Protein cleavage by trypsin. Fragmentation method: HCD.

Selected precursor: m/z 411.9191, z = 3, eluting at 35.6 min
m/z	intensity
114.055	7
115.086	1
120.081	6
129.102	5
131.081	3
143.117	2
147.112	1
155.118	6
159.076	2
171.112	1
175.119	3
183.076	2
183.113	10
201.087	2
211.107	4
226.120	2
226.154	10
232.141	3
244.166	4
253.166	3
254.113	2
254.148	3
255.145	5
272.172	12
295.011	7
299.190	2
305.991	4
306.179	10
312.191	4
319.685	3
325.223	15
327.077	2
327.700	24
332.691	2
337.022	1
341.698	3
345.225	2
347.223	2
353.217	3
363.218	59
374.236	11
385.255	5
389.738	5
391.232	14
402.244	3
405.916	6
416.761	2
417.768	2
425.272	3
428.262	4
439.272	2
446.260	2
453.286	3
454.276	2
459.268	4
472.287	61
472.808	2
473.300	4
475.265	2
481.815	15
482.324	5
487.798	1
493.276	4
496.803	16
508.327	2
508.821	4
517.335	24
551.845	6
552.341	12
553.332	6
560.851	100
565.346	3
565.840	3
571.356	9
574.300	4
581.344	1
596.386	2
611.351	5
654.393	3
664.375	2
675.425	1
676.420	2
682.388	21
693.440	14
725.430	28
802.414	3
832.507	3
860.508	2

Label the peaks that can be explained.
m/z 147.112: y1 +K
m/z 244.166: y2 +P
m/z 596.386: y5 +PRV
m/z 693.440: y6 +P
m/z 347.223: y6²⁺
m/z 425.272: y7²⁺ +R
m/z 481.815: y8²⁺ +L
m/z 517.335: y9²⁺ +A
m/z 345.225: y9³⁺
m/z 560.851: y10²⁺ +S
m/z 374.236: y10³⁺
m/z 114.055: b1 +[Acetyl]-A
m/z 201.087: b2 +S
m/z 319.685: b6²⁺
m/z 446.260: b8²⁺ +PR
m/z 129.102: y1-H2O
m/z 226.154: y2-H2O
m/z 325.223: y3-H2O
m/z 676.420: y6-NH3
m/z 832.507: y7-NH3
m/z 416.761: y7-NH3²⁺
m/z 473.300: y8-NH3²⁺
m/z 508.821: y9-NH3²⁺
m/z 551.845: y10-H2O²⁺
m/z 552.341: y10-NH3²⁺
m/z 183.076: b2-H2O
m/z 254.113: b3-H2O
m/z 405.916: precursor-H2O³⁺
m/z 428.262: SALR internal

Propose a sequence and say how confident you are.
1. [Acetyl]-ASALRPPRVPK, 99%